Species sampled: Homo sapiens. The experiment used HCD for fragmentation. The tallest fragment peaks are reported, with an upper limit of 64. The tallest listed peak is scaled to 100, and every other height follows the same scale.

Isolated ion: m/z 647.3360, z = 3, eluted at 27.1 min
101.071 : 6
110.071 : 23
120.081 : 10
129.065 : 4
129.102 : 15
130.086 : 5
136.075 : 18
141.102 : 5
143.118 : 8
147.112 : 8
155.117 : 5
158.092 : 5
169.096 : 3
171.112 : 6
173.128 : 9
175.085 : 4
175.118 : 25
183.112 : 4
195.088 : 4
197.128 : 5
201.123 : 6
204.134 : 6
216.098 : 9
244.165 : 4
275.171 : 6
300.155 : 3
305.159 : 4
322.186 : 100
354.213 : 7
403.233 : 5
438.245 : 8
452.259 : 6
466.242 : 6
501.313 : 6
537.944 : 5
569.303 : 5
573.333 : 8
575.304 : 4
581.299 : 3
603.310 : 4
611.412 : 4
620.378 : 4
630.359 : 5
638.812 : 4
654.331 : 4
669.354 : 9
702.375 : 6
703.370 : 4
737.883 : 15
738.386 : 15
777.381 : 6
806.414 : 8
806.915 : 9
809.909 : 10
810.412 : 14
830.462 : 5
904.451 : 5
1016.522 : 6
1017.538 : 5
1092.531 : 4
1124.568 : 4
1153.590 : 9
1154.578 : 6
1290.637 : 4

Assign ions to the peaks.
322.186 y2 | 175.118 y1 | 110.071 H immonium | 738.386 y13++ isotope | 737.883 y13++ | 810.412 b16++ isotope | 809.909 b16++ | 120.081 F immonium | 669.354 y12++ | 216.098 b3 | 173.128 int SL-CO | 806.915 y14++ isotope | 438.245 a5 | 806.414 y14++ | 143.118 int LG-CO | 171.112 int LG | 466.242 b5 | 777.381 y7 | 201.123 int SL | 101.071 a2 | 197.128 int VP | 158.092 y1-NH3 | 129.065 b2 | 183.112 int SL-H2O | 305.159 y2-NH3 | 195.088 int HG | 654.331 b13++ | 1124.568 y10 | 1290.637 b13-NH3

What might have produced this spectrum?
GASLHHGRPHLGSVPDFR
Certainty: confident, 99%
Other contenders: none in contention

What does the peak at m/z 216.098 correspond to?
The peak at m/z 216.098 is b3: the first 3 residues (GAS), charge 1+.

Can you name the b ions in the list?
b2, b3, b5, b13 and b16.

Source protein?
Liprin-alpha-1 (PPFIA1, Q13136), residues 518 to 535.